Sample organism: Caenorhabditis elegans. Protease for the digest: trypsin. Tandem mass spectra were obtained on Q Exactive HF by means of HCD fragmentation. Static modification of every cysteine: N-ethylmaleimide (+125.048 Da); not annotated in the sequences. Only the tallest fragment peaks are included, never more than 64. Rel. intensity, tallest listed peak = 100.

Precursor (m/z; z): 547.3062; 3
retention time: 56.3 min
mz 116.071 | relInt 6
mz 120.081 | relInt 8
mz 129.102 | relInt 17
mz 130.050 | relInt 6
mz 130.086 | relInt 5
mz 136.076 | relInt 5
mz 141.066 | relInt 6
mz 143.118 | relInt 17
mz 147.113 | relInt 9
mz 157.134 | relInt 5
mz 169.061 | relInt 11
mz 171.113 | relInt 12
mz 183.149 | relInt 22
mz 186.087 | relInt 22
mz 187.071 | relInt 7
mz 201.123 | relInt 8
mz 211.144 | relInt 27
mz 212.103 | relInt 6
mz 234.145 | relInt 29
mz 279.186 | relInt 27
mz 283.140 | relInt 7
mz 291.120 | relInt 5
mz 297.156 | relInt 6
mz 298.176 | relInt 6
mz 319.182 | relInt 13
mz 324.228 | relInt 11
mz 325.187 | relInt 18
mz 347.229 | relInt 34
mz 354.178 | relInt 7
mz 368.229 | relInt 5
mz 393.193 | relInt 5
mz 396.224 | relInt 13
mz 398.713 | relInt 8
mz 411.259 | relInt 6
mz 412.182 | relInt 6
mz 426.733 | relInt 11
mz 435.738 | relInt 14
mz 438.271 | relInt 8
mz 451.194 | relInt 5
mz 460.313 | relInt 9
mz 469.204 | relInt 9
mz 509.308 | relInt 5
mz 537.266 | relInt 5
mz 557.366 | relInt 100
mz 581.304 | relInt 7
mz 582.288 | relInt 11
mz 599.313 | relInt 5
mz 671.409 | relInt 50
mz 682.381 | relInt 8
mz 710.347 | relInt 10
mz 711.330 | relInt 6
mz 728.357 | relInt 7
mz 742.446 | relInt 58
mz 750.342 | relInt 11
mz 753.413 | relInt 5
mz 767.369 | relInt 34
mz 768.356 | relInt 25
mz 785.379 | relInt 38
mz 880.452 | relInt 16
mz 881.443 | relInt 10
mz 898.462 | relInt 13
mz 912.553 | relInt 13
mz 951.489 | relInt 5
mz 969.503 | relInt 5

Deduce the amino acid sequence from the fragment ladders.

Precursor at m/z 547.3062 and 3+, hence neutral mass 1638.897 Da.

y series, read from the C-terminus, starting from water plus a proton (19.018):
y1 147.113: +128.095 = K
y2 234.145: +87.032 = S
y3 347.229: +113.084 = L/I
y4 460.313: +113.084 = L/I
y5 557.366: +97.053 = P
y6 671.409: +114.043 = N
y7 742.446: +71.037 = A
y9 912.553: +170.107 = a gap consistent with A + V, or G + L/I
MH+ minus the last y ion: 727.35 = residues not identified by this step

b series, read from the N-terminus, starting from a proton (1.007):
b? 599.313: +598.306 = residues not identified by this step
b? 728.357: +129.044 = E
b? 785.379: +57.022 = G
b? 898.462: +113.083 = L/I
b? 969.503: +71.041 = A

What the steps support is <gap 598.306>EGLANPLLSK; they leave the rest open. Any L could be I.

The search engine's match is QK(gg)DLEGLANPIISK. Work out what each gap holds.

598.306: QK(gg)DL, 598.307 by calculation
The peptide's calculated mass is 1638.894 Da.

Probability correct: 99%
Annotation: 129.102: y1-H2O; 130.086: y1-NH3; 143.118: int(GL-CO); 147.113: y1; 169.061: int(EG-H2O); 171.113: int(GL); 183.149: int(PI-CO); 186.087: int(AN); 187.071: int(EG); 201.123: int(IS); 211.144: int(PI); 212.103: int(NP); 234.145: y2; 279.186: y5(2+); 283.140: int(ANP); 324.228: int(PII); 325.187: int(NPI); 347.229: y3; 354.178: b2-NH3; 393.193: b6(2+); 396.224: int(LANP); 411.259: int(PIIS); 438.271: int(NPII); 460.313: y4; 469.204: b3-NH3; 557.366: y5; 581.304: b4-H2O; 582.288: b4-NH3; 599.313: b4; 671.409: y6; 710.347: b5-H2O; 711.330: b5-NH3; 728.357: b5; 742.446: y7; 767.369: b6-H2O; 768.356: b6-NH3; 785.379: b6; 880.452: b7-H2O; 881.443: b7-NH3; 898.462: b7; 912.553: y9; 951.489: b8-H2O; 969.503: b8